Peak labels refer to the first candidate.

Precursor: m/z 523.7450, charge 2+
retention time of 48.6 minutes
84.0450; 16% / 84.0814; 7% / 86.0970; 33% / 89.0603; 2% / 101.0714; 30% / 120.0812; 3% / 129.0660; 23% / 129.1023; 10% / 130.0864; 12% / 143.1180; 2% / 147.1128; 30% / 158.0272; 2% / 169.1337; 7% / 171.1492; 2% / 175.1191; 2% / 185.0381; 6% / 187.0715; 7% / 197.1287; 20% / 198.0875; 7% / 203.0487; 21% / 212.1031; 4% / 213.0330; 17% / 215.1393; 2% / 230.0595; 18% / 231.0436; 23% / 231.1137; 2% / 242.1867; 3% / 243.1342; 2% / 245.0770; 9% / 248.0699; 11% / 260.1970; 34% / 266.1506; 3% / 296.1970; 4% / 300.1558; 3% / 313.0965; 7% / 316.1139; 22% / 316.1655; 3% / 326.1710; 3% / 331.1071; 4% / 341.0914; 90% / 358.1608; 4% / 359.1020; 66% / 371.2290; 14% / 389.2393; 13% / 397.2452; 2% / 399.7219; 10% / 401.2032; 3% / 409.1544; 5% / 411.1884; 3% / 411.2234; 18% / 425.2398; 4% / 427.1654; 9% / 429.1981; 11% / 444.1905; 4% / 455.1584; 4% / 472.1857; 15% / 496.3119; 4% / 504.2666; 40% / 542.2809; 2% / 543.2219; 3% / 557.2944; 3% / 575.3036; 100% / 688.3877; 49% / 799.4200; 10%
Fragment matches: y1 147.1128, y2 260.1970, y3 389.2393, y4 504.2666, y5 575.3036, y6 688.3877, b2 231.0436, b3 359.1020, b4 472.1857, b5 543.2219, y1-18 129.1023, y1-17 130.0864, y2-18 242.1867, y3-18 371.2290, y5-18 557.2944, y7-17 799.4200, y7-18^2+ 399.7219, b2-18 213.0330, b3-18 341.0914, b4-17 455.1584, a2 203.0487, a3 331.1071, a4 444.1905, internal AD 187.0715, internal EL-28 215.1393, internal EL 243.1342, internal DE 245.0770, internal LAD 300.1558, internal ADE 316.1139, internal DEL 358.1608, internal LADE 429.1981, imm(E-18) 84.0450, imm(K-17) 84.0814, imm(L/I) 86.0970, imm(Q) 101.0714
Top hit: C[Pyro-carbamidomethyl]SQLADELK [medium]

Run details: This sample is of Synechocystis sp. PCC 6803 substr. GT-I origin. The sample: strain: PCC 6803 substrain GT-I; material: cells; medium: BG-11; setting: turbidostat photobioreactor, artificial day-night light regime, 7% CO2. Protein cleavage by trypsin. Acquisition: HCD on Q Exactive HF.